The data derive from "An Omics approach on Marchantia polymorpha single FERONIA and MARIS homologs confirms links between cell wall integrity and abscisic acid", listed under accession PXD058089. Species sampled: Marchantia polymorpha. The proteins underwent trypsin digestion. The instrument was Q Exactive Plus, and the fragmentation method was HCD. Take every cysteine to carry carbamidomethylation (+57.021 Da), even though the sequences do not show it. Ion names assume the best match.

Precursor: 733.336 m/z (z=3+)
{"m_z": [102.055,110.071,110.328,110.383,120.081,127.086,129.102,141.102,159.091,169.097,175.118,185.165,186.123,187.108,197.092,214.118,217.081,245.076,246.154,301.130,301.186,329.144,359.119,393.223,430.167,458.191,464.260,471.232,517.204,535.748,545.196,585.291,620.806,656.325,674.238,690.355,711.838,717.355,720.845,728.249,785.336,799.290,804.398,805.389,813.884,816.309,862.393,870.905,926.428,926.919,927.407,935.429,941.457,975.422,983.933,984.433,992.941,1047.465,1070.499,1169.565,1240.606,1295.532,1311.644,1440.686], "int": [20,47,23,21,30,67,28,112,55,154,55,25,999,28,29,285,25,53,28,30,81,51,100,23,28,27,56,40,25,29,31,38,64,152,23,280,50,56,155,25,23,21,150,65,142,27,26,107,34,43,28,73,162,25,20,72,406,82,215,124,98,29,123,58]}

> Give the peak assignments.
175.118 = y1 +R, 246.154 = y2 +A, 393.223 = y3 +F, 464.260 = y4 +A, 690.355 = y6 +PE, 804.398 = y7 +N, 941.457 = y8 +H, 471.232 = y8²⁺, 1070.499 = y9 +E, 535.748 = y9²⁺, 1169.565 = y10 +V, 585.291 = y10²⁺, 1240.606 = y11 +A, 620.806 = y11²⁺, 1311.644 = y12 +A, 656.325 = y12²⁺, 1440.686 = y13 +E, 720.845 = y13²⁺, 813.884 = y14²⁺ +W, 870.905 = y15²⁺ +N, 935.429 = y16²⁺ +E, 992.941 = y17²⁺ +D, 214.118 = b2 +NV, 329.144 = b3 +D, 458.191 = b4 +E, 711.838 = y13-H2O²⁺, 862.393 = y15-NH3²⁺, 926.428 = y16-H2O²⁺, 926.919 = y16-NH3²⁺, 983.933 = y17-H2O²⁺, 984.433 = y17-NH3²⁺, 197.092 = b2-NH3, 186.123 = a2, 217.081 = int. DE-CO, 245.076 = int. DE, 301.130 = int. NW, 359.119 = int. DEN, 545.196 = int. DENW, 102.055 = imm. E, 110.071 = imm. H, 120.081 = imm. F, 159.091 = imm. W

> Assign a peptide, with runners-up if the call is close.
1. NVDENWEAAVEHNPEAFAR [99%]

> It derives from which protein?
DNA damage-inducible protein 1 (AXG93_3825s1150, A0A176WA46), residues 269 to 287.

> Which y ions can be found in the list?
y1, y2, y3, y4, y6, y7, y8, y9, y10, y11, y12, y13, y14, y15, y16 and y17.